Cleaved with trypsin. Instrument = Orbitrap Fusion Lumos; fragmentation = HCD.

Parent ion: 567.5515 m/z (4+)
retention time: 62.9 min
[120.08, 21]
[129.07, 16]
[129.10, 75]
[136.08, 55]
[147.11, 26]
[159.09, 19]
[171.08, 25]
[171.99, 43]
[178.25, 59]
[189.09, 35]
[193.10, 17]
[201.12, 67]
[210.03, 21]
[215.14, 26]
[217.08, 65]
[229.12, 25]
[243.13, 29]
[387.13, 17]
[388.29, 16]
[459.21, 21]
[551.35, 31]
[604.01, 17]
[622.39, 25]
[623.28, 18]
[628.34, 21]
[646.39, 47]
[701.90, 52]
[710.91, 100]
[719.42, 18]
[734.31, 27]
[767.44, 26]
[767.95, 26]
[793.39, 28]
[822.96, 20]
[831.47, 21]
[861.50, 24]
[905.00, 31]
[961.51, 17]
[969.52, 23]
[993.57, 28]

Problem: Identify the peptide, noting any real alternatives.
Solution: TDLEM[+15.9949]QIEGLKEELAYLKK
Probability correct: 99%

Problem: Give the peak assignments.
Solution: 129.10 y1-H2O, 136.08 Imm-Y, 147.11 y1, 189.09 a2, 201.12 int(DL-CO), 215.14 int(LE-CO), 217.08 b2, 229.12 int(DL), 243.13 int(LE), 388.29 y3, 459.21 b4, 551.35 y4, 622.39 y5, 646.39 y11++, 701.90 y12-H2O++, 710.91 y12++, 734.31 b6, 767.44 y13++, 822.96 y14-NH3++, 831.47 y14++, 905.00 y15++, 969.52 y16++, 993.57 y8

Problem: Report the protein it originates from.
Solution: Keratin, type I cytoskeletal 19 (KRT19, P08727), residues 198 to 216.